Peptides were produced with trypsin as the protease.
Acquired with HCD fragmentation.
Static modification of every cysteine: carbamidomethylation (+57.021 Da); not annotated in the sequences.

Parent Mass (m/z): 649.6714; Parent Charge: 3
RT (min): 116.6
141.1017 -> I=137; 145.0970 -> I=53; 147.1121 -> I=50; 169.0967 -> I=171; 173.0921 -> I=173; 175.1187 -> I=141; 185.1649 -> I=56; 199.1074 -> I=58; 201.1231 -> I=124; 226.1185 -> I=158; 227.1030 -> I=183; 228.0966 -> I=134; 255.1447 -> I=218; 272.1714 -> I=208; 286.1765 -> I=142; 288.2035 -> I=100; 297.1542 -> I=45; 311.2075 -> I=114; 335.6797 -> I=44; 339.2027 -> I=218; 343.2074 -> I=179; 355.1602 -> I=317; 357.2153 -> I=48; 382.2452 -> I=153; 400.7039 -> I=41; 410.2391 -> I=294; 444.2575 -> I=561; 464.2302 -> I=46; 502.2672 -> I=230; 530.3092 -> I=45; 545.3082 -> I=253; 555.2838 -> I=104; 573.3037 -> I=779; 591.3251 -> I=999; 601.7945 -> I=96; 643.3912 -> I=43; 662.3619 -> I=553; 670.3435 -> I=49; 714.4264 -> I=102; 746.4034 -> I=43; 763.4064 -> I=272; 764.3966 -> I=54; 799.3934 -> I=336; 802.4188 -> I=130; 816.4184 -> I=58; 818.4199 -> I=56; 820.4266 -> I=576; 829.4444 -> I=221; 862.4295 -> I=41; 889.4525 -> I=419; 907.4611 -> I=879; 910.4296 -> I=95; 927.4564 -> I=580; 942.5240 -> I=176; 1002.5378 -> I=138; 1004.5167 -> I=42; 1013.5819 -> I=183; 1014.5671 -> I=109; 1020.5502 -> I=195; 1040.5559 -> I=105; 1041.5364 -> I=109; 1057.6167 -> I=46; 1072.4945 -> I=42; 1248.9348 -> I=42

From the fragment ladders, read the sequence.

At charge 3+, a precursor m/z of 649.6714 gives a neutral mass of 1945.992 Da.

y ladder (C-terminus first), start = water + proton (19.018):
y1 175.1187: +156.1009 = R
y2 272.1714: +97.0527 = P
y3 343.2074: +71.0360 = A
y4 444.2575: +101.0501 = T
y5 591.3251: +147.0676 = F
y6 662.3619: +71.0368 = A
y7 763.4064: +101.0445 = T
y8 820.4266: +57.0202 = G
y9 907.4611: +87.0345 = S
y10 1020.5502: +113.0891 = L/I
Delta (MH+ - last y): 926.45 = an unread stretch

b ladder from the N-terminus, baseline proton = 1.007:
b2 169.0967: +168.0894 = a gap that fits A + P (order open)
b? 297.1542: +128.0575 = a gap that fits Q, or A + G (order open)
b? 410.2391: +113.0849 = L/I
b? 573.3037: +163.0646 = Y
b? 670.3435: +97.0398 = P
b? 799.3934: +129.0499 = E
b? 927.4564: +128.0630 = Q
b? 1040.5559: +113.0995 = L/I

What the steps support is [168.0894][128.0575]LYPEQLSGTAFTAPR; they leave the rest open. Leu and Ile weigh the same, so both are written L.

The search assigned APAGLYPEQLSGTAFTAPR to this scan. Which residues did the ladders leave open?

168.0894 Da is AP, whose residues add up to 168.090.
128.0575 Da is AG, whose residues add up to 128.059.
Peptide mass: 1945.990 Da (calculated).

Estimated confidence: confident
Ion assignments: 175.1187 (y1); 272.1714 (y2); 343.2074 (y3); 444.2575 (y4); 591.3251 (y5); 662.3619 (y6); 763.4064 (y7); 820.4266 (y8); 907.4611 (y9); 1020.5502 (y10); 169.0967 (b2); 297.1542 (b4); 410.2391 (b5); 573.3037 (b6); 670.3435 (b7); 799.3934 (b8); 927.4564 (b9); 1040.5559 (b10); 255.1447 (y2-NH3); 802.4188 (y8-H2O); 889.4525 (y9-H2O); 1002.5378 (y10-H2O); 502.2672 (y10-NH3++); 555.2838 (b6-H2O); 910.4296 (b9-NH3); 141.1017 (a2); 382.2452 (a5); 545.3082 (a6); 145.0970 (int TA-CO); 173.0921 (int TA); 199.1074 (int PE-CO); 201.1231 (int LS); 226.1185 (int PAG); 227.1030 (int PE); 339.2027 (int PAGL); 355.1602 (int PEQ)